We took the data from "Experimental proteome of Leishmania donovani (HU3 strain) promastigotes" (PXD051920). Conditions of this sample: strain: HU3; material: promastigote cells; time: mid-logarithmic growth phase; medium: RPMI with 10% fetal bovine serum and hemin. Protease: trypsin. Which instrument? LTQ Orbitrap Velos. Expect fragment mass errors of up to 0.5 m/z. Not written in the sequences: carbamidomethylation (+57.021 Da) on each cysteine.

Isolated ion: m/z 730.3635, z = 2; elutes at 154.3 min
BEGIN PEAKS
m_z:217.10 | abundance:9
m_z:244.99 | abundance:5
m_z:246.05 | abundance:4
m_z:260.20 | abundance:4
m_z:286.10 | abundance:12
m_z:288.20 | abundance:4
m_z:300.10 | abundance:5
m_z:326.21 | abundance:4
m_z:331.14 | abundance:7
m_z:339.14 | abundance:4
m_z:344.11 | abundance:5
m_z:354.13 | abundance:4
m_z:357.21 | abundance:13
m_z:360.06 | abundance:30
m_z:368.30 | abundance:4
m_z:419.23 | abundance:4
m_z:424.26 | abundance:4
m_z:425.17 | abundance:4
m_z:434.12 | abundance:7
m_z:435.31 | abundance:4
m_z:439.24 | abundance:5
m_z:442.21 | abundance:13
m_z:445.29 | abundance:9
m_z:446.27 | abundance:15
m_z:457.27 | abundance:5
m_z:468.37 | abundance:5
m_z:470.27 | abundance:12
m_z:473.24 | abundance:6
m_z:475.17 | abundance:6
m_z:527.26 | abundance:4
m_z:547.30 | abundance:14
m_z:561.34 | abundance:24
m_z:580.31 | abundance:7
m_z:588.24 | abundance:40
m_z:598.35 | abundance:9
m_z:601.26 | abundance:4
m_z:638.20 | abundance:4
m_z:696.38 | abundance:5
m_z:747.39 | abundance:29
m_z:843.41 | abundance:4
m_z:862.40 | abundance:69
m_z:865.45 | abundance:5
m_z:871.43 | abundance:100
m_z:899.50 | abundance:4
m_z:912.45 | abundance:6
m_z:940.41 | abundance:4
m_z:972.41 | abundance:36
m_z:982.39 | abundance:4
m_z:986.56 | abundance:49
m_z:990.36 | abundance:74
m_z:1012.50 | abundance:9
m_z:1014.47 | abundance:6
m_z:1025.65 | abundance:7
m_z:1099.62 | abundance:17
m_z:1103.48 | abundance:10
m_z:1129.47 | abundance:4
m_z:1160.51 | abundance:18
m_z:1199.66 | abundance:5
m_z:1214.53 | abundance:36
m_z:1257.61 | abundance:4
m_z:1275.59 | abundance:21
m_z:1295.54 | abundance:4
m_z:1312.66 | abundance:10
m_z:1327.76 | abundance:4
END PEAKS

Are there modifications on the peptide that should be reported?
The answer is no.

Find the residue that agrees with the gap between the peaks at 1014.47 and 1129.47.
Spacing 115.00 -> aspartate (D), residue mass 115.03.

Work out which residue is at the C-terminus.
Lysine, i.e. K.

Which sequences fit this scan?
ALDGLQDWDDALK - 99%

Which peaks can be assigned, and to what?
[(260.20, "y2"), (300.10, "b3"), (331.14, "y3"), (339.14, "b4-H2O"), (357.21, "b4"), (442.21, "a5"), (446.27, "y4"), (470.27, "b5"), (561.34, "y5"), (580.31, "b6-H2O"), (598.35, "b6"), (696.38, "b7-NH3"), (747.39, "y6"), (862.40, "y7"), (871.43, "a8"), (899.50, "b8"), (990.36, "y8"), (1014.47, "b9"), (1103.48, "y9"), (1129.47, "b10"), (1160.51, "y10"), (1257.61, "y11-H2O"), (1275.59, "y11"), (1295.54, "b12-H2O")]

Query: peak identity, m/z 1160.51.
m/z 1160.51 is assigned as y10, that is, the last 10 residues (GLQDWDDALK), charge 1+.

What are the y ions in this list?
y2, y3, y4, y5, y6, y7, y8, y9, y10 and y11.

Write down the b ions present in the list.
b3, b4, b5, b6, b8, b9 and b10.